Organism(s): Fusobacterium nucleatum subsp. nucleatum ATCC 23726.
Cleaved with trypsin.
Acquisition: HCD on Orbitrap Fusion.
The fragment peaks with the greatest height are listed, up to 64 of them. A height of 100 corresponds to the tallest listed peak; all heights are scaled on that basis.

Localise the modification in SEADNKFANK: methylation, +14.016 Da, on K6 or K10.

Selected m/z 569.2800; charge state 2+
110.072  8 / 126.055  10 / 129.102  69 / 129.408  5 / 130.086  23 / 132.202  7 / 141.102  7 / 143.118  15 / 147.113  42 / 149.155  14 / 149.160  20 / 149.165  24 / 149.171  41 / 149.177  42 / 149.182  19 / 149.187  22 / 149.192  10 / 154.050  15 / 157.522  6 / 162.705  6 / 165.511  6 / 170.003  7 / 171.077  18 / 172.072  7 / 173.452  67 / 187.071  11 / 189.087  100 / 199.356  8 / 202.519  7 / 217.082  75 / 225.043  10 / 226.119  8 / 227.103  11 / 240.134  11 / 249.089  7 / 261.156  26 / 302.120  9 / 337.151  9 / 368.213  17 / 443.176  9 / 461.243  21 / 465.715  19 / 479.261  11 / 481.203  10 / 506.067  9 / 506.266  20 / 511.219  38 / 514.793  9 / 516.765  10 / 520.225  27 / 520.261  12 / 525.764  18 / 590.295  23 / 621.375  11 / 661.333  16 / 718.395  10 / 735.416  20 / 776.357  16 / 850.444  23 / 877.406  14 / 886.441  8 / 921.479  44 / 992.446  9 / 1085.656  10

It is K6, and not K10, that fits y1 at 147.113, y2 at 261.156 and b8 at 877.406. Result: site K6, SEADNK[Methyl]FANK.

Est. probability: 90%
Ions assigned:
147.11  y1
261.16  y2
479.26  y4
621.38  y5
735.42  y6
368.21  y6++
850.44  y7
921.48  y8
461.24  y8++
525.76  y9++
217.08  b2
877.41  b8
129.10  y1-H2O
130.09  y1-NH3
718.40  y6-NH3
516.77  y9-H2O++
189.09  a2